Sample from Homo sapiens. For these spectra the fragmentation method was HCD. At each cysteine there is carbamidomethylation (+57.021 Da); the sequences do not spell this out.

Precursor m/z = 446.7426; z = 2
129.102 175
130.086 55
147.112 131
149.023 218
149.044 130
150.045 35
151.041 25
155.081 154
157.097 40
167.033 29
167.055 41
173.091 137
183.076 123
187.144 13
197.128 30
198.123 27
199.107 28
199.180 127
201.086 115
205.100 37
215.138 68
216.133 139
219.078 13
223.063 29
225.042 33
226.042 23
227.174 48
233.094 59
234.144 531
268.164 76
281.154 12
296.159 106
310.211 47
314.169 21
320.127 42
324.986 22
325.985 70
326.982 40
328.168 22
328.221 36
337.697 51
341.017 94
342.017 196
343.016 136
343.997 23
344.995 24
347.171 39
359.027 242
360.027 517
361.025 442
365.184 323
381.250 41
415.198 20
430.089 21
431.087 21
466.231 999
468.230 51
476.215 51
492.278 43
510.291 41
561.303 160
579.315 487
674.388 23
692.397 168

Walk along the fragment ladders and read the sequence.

The precursor's neutral mass is 891.471 Da, given m/z 446.7426 and charge 2+.

y series | from C-terminus | start H2O + H+ (19.018):
y1 147.112: +128.094 = K
y2 234.144: +87.032 = S
y3 365.184: +131.040 = M
y4 466.231: +101.047 = T
y5 579.315: +113.084 = L/I
y6 692.397: +113.082 = L/I
The whole peptide (MH+) lies 200.08 above the last y ion, matching a mass that would fit A + E

We read the b series from the N-terminus, starting from a proton (1.007):
b2 201.086: +200.079 = a mass that would fit A + E
b3 314.169: +113.083 = L/I

What the steps support is {200.079}LLTMSK; they leave the rest open. L is written for L/I.

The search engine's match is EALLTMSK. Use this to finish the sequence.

The gap of 200.079 is EA, calculated 200.080.
The peptide's calculated mass is 891.474 Da.

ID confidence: very high, 99%
Ions assigned:
466.231 → y4
234.144 → y2
579.315 → y5
365.184 → y3
129.102 → y1-H2O
692.397 → y6
561.303 → y5-H2O
216.133 → y2-H2O
173.091 → a2
147.112 → y1
199.180 → int. LL-CO
183.076 → b2-H2O
201.086 → b2
296.159 → b3-H2O
215.138 → int. LT
233.094 → int. TM
130.086 → y1-NH3
337.697 → y6-H2O++
227.174 → int. LL
310.211 → int. LLT-H2O
320.127 → int. TMS
510.291 → b5-H2O
347.171 → y3-H2O
205.100 → int. TM-CO
328.221 → int. LLT
197.128 → int. LT-H2O
674.388 → y6-H2O
314.169 → b3
219.078 → int. MS
187.144 → int. LT-CO
281.154 → y5-H2O++